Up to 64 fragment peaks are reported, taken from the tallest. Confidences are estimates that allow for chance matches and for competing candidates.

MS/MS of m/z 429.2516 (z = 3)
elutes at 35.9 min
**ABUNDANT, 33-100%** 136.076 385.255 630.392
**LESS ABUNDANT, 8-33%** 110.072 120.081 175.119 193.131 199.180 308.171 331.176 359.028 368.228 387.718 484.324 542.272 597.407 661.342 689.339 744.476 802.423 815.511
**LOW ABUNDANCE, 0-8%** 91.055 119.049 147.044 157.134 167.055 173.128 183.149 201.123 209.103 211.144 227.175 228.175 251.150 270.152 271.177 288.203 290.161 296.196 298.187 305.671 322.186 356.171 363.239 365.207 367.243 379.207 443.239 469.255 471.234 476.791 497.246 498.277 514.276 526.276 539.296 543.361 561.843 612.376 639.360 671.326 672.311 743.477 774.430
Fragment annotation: 110.072 -> imm. H | 120.081 -> imm. F | 136.076 -> imm. Y | 175.119 -> y(1) | 183.149 -> int(PI-CO) | 193.131 -> y(3) 2+ | 209.103 -> int(HA) | 211.144 -> int(PI) | 251.150 -> int(LH) | 271.177 -> y(2)-NH3 | 288.203 -> y(2) | 308.171 -> int(GLH) | 322.186 -> int(LHA) | 356.171 -> int(HAF) | 367.243 -> y(3)-H2O | 368.228 -> y(3)-NH3 | 379.207 -> int(GLHA) | 385.255 -> y(3) | 443.239 -> a(4) | 469.255 -> int(LHAF) | 471.234 -> b(4) | 476.791 -> y(8) 2+ | 484.324 -> y(4) | 514.276 -> a(5) | 542.272 -> b(5) | 561.843 -> y(10) 2+ | 597.407 -> y(5) | 661.342 -> a(6) | 671.326 -> b(6)-H2O | 689.339 -> b(6) | 744.476 -> y(6) | 774.430 -> a(7) | 802.423 -> b(7) | 815.511 -> y(7)
Peptide call: YGLHAFIVPIR
Certainty: 99%
Modifications: none
Molecular formula: C63H96N16O13
Monoisotopic mass: 1284.7343 Da
Precursor error: -1.0 ppm
Intensity explained: 71%
Cleavages seen: 9 of 10
Protein match: Peroxisomal acyl-coenzyme A oxidase 1 (ACOX1, Q15067)
Organism: Homo sapiens
Precursor neutral mass: 1284.733 Da
Stretches of unproven order: G2-L3

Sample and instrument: Sampled organism(s): Homo sapiens. Sample details: run type: fraction series; strain: Hep3B; material: cells; health: hepatocellular carcinoma; method: Q Exactive, data-dependent LC-MS/MS; fraction: fraction 20. Fragmentation by HCD.